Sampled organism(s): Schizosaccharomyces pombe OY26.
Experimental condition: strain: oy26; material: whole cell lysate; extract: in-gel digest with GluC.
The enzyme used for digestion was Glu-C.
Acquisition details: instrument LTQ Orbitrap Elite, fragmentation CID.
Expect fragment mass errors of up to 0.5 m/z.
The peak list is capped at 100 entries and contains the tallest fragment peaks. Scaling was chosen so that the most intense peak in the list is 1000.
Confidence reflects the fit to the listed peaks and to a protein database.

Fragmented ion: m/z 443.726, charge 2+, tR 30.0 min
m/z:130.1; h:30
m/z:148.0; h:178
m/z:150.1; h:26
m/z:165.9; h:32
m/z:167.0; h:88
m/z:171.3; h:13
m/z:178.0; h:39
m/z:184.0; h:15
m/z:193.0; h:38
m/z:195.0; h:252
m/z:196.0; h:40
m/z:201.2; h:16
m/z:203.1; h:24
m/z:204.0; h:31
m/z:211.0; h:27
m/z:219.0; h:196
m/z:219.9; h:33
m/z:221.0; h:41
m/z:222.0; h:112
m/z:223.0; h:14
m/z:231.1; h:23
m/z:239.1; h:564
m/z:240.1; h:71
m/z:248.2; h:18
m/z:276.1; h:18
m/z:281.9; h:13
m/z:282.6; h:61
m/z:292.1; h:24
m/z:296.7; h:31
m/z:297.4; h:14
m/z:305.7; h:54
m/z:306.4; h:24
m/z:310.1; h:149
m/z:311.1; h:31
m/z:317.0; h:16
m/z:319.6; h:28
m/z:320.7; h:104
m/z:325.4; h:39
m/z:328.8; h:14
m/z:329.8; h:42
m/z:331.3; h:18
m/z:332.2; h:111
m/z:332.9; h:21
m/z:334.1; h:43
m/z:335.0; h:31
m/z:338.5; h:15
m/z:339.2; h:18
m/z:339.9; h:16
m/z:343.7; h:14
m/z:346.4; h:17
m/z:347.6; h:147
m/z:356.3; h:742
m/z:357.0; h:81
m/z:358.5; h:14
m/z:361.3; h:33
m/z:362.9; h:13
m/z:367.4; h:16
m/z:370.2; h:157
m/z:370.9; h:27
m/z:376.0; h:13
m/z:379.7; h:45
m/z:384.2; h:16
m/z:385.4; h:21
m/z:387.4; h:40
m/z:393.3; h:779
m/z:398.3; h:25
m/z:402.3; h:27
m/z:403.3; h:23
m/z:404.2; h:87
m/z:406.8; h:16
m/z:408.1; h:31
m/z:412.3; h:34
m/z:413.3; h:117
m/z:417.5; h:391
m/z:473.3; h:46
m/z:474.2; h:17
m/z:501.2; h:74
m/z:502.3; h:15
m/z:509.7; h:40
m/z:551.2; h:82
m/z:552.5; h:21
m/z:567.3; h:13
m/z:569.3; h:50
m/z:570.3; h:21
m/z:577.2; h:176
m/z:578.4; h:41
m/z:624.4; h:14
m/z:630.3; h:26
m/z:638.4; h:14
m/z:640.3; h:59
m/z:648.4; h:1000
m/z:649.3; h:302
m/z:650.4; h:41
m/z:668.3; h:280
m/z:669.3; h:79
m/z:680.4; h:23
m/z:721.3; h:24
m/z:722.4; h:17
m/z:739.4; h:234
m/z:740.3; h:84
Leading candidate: THAKMVAE
Est. probability: 0.99
Bonds covered: 6 of 7
Protein's organism: Schizosaccharomyces pombe
Stretches of unproven order: K4-M5
Fragment ions:
mz,ion
148.0,y_1 +E
219.0,y_2 +A
577.2,y_5 +KMV
648.4,y_6 +A
393.3,y_7++ +H
239.1,b_2 +TH
310.1,b_3 +A
569.3,b_5 +KM
668.3,b_6 +V
739.4,b_7 +A
370.2,b_7++
630.3,y_6-H2O
221.0,b_2-H2O
292.1,b_3-H2O
551.2,b_5-H2O
721.3,b_7-H2O
640.3,a_6
570.3,b_5 isotope
578.4,y_5 isotope
649.3,y_6 isotope
669.3,b_6 isotope
740.3,b_7 isotope